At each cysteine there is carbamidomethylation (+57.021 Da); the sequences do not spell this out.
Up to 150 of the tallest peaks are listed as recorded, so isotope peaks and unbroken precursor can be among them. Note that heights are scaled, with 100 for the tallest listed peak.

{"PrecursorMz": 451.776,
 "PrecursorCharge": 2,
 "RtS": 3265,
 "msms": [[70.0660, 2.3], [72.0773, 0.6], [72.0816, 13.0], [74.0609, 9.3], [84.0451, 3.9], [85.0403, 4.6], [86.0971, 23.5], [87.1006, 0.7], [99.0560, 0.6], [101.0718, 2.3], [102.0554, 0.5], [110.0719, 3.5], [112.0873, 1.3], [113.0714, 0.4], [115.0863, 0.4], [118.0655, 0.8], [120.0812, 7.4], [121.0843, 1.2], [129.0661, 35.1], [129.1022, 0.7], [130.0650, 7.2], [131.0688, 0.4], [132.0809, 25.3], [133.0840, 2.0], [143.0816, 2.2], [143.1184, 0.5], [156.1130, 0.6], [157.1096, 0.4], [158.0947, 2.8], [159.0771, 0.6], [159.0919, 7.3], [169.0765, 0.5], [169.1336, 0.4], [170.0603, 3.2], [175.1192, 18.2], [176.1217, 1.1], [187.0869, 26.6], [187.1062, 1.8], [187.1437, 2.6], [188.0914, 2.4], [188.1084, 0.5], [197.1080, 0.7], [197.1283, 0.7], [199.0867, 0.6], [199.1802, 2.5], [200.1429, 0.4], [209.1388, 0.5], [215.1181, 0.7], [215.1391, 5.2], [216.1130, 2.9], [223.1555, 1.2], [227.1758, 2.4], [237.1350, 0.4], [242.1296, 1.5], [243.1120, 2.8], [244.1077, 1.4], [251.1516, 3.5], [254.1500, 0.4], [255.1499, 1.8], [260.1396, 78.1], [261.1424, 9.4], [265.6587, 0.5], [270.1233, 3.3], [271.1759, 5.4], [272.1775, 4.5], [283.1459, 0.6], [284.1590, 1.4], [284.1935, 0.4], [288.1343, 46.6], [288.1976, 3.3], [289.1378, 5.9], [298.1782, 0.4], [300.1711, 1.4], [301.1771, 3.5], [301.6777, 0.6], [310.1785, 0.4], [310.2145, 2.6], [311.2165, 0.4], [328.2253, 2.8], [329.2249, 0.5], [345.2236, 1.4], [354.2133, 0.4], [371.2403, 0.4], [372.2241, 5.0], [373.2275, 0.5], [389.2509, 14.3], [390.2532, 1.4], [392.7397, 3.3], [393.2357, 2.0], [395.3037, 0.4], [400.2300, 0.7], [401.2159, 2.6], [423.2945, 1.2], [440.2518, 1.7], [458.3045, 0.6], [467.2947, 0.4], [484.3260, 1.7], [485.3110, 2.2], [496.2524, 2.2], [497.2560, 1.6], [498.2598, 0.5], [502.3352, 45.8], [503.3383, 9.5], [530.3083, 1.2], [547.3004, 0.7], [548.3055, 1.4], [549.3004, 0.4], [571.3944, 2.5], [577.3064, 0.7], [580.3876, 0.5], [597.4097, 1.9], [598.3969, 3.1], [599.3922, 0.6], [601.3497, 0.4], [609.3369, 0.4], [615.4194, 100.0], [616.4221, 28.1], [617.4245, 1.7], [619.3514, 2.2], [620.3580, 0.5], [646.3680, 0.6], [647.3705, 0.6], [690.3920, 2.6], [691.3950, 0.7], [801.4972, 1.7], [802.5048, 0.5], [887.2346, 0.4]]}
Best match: TWLLTLR
How sure: very strong, 99%
Alternative assignments: none
Mods: none
Molecular formula: C43H71N11O10
Explained intensity: 69%
Cleavages seen: 5 of 6
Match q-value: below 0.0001
Source protein: Esterase (FRAAL3585, Q0RJT2)
Position in protein: 181-187
Stretches of unproven order: T5-L6
What each peak is: 74.0609 -> a1, 86.0971 -> Imm-L/I, 87.1006 -> Imm-L/I+i, 112.0873 -> Imm-R-17, 157.1096 -> y1-18, 158.0947 -> y1-17, 159.0919 -> Imm-W, 175.1192 -> y1, 176.1217 -> y1+i, 187.1437 -> int(LT-28), 197.1283 -> int(LT-18), 199.1802 -> int(LL-28), 215.1391 -> int(LT), 227.1758 -> int(LL), 260.1396 -> a2, 261.1424 -> a2+i, 270.1233 -> b2-18, 271.1759 -> y2-17, 272.1775 -> int(WL-28), 288.1343 -> b2, 289.1378 -> b2+i, 300.1711 -> int(WL), 310.2145 -> int(LLT-18), 311.2165 -> int(LLT-18)+i, 328.2253 -> int(LLT), 371.2403 -> y3-18, 372.2241 -> y3-17, 373.2275 -> y3-17+i, 389.2509 -> y3, 390.2532 -> y3+i, 392.7397 -> y6-17(2+), 401.2159 -> b3, 484.3260 -> y4-18, 485.3110 -> y4-17, 502.3352 -> y4, 503.3383 -> y4+i, 597.4097 -> y5-18, 598.3969 -> y5-17, 615.4194 -> y5, 616.4221 -> y5+i, 617.4245 -> y5+2i, 801.4972 -> y6, 802.5048 -> y6+i

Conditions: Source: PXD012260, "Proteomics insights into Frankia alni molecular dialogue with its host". Organism of origin: Frankia alni ACN14a. Conditions of this sample: strain: ACN14a. Enzyme used for proteolysis: trypsin. MS used: Q Exactive.